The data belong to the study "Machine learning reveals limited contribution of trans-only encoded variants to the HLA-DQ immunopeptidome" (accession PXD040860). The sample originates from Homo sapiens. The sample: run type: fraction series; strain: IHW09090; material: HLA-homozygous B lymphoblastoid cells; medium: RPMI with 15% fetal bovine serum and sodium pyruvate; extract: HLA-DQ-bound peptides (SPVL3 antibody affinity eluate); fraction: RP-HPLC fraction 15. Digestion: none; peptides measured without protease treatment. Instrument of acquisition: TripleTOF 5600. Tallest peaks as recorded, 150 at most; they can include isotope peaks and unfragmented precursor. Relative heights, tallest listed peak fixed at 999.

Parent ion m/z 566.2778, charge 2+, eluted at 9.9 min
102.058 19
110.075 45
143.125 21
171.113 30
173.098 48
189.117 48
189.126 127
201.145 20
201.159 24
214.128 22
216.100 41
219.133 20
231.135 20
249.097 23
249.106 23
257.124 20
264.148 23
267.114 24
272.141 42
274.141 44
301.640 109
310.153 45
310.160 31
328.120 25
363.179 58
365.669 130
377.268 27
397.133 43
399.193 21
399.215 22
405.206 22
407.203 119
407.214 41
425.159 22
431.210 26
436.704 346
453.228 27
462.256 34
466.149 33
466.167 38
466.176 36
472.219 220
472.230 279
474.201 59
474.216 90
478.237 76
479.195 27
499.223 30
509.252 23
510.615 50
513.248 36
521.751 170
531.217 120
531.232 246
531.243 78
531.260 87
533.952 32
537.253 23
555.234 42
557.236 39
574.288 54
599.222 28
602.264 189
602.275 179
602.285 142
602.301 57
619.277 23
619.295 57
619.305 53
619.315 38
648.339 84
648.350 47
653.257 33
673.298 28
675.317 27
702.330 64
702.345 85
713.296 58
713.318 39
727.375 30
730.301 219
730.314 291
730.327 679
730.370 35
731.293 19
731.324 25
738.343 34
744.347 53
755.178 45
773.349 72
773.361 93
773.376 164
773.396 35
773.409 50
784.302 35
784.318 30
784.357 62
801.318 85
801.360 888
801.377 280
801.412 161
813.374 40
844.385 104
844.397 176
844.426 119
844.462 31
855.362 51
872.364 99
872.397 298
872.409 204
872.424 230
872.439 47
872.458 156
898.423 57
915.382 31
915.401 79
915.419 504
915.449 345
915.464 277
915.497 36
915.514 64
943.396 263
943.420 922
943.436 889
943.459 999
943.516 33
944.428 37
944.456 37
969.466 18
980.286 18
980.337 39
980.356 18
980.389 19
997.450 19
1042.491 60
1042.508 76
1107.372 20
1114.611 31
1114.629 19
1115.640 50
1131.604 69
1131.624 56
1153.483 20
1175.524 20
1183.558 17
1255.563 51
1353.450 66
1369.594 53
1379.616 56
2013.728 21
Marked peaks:
y2 +VA	189.126
b2 +RD	272.141
b4 +MA	474.216
b5 +G	531.232
b6 +A	602.275
b6²⁺	301.640
b7 +Q	730.327
b7²⁺	365.669
b8 +A	801.360
b9 +A	872.409
b9²⁺	436.704
b10 +A	943.436
b10²⁺	472.219
b11 +V	1042.508
b11²⁺	521.751
y2-H2O	171.113
y6-NH3	513.248
b7-NH3	713.296
b8-NH3	784.357
b9-NH3	855.362
a7	702.330
a8	773.376
a9	844.397
a10	915.449
GAQ internal	257.124
b7 13C	731.324
b10 13C	944.428
Best hit: RDMAGAQAAAVA
Certainty: confident, 99%
PTMs: none; Formula: C45H78N16O16S; Monoisotopic mass: 1130.5502 Da; Error: -8.1 ppm; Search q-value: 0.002